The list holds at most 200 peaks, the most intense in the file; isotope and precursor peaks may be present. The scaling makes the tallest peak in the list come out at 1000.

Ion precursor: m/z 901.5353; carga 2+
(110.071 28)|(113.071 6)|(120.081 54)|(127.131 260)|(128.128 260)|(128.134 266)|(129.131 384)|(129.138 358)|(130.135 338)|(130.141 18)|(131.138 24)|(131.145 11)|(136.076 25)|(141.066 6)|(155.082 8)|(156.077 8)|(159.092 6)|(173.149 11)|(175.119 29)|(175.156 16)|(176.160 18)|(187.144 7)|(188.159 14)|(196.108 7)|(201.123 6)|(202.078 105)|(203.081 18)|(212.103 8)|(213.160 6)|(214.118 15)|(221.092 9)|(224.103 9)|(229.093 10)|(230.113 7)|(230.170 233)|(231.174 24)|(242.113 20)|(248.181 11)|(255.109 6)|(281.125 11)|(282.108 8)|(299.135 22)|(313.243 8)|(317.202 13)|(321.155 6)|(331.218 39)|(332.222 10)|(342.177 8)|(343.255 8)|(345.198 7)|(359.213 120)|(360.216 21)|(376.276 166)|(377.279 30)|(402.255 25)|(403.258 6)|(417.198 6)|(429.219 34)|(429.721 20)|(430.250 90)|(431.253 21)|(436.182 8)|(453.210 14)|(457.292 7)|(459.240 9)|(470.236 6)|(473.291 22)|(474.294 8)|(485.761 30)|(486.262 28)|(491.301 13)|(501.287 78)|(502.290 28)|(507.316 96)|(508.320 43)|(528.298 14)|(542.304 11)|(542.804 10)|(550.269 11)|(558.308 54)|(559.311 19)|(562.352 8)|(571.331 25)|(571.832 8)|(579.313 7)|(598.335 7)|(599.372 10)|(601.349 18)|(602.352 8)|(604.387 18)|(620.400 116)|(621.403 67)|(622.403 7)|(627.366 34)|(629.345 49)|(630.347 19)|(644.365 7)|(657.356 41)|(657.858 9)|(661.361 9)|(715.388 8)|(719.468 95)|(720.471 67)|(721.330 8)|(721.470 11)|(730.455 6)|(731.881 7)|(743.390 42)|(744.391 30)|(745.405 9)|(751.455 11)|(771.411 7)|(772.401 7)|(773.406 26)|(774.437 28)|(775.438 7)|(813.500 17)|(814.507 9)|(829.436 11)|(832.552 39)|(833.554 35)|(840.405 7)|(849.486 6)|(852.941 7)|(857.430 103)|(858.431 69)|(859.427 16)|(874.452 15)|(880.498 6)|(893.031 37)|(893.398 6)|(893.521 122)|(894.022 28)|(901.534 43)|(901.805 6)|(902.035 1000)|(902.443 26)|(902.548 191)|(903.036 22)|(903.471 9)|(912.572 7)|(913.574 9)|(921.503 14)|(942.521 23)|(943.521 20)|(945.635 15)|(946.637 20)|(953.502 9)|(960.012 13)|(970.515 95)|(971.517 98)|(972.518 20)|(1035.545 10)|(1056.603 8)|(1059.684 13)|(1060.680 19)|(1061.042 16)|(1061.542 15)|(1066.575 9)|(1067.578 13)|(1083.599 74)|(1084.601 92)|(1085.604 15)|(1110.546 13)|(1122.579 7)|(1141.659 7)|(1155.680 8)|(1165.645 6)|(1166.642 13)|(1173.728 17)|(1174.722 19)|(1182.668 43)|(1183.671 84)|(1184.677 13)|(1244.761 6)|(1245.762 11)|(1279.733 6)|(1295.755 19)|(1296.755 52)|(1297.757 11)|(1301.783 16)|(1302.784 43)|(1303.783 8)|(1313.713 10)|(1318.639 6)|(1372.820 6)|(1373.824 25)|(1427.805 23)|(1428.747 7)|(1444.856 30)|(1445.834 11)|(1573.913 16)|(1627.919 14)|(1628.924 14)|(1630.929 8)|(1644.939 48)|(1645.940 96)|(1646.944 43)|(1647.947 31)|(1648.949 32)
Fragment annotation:
mz,ion
127.131,tag reporter
128.128,tag reporter
128.134,tag reporter
129.131,tag reporter
129.138,tag reporter
130.135,tag reporter
130.141,tag reporter
131.138,tag reporter
131.145,tag reporter
213.160,int. IV
229.093,int. NN
230.170,cleaved tag
231.174,cleaved tag 13C
331.218,a1
332.222,a1 13C
342.177,int. NNL
359.213,b1
360.216,b1 13C
376.276,y1
377.279,y1 13C
402.255,a2
403.258,a2 13C
430.250,b2
431.253,b2 13C
473.291,a3
474.294,a3 13C
501.287,b3
502.290,b3 13C
507.316,y2
508.320,y2 13C
558.308,b4
559.311,b4 13C
601.349,a5
602.352,a5 13C
620.400,y3
621.403,y3 13C
622.403,y3 13C2
629.345,b5
630.347,b5 13C
719.468,y4
720.471,y4 13C
721.470,y4 13C2
743.390,b6
744.391,b6 13C
829.436,a7
832.552,y5
833.554,y5 13C
840.405,b7-NH3
857.430,b7
858.431,b7 13C
859.427,b7 13C2
901.534,p 2+
942.521,a8
943.521,a8 13C
945.635,y6
970.515,b8
971.517,b8 13C
972.518,b8 13C2
1059.684,y7
1066.575,b9-NH3
1083.599,b9
1084.601,b9 13C
1085.604,b9 13C2
1165.645,b10-NH3
1173.728,y8
1174.722,y8 13C
1182.668,b10
1244.761,y9
1295.755,b11
1301.783,y10
1372.820,y11
Suggested sequence: [TMT6plex]-EAAGANNLIVLMK[TMT6plex] (confident, 99%)
PTMs: a TMT 6/10/11-plex tag on the N-terminus and a TMT 6/10/11-plex tag on K13 | Monoisotopic mass: 1801.0537 Da | Explained intensity: 57% | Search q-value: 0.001 | Observed mass: 1801.056 Da | Residues whose order the peaks leave open: none

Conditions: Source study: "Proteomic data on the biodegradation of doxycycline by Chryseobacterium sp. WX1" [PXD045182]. The biological material was derived from Chryseobacterium sp. P567. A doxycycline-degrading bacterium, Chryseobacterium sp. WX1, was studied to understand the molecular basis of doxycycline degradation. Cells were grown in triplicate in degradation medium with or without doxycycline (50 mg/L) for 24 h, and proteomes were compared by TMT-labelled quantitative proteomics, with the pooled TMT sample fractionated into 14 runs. Experimental condition: strain: WX1; material: cells; time: 24 h; medium: doxycycline degradation medium. Protein cleavage by trypsin. The instrument in this experiment was Orbitrap Exploris 480; ions were fragmented by HCD.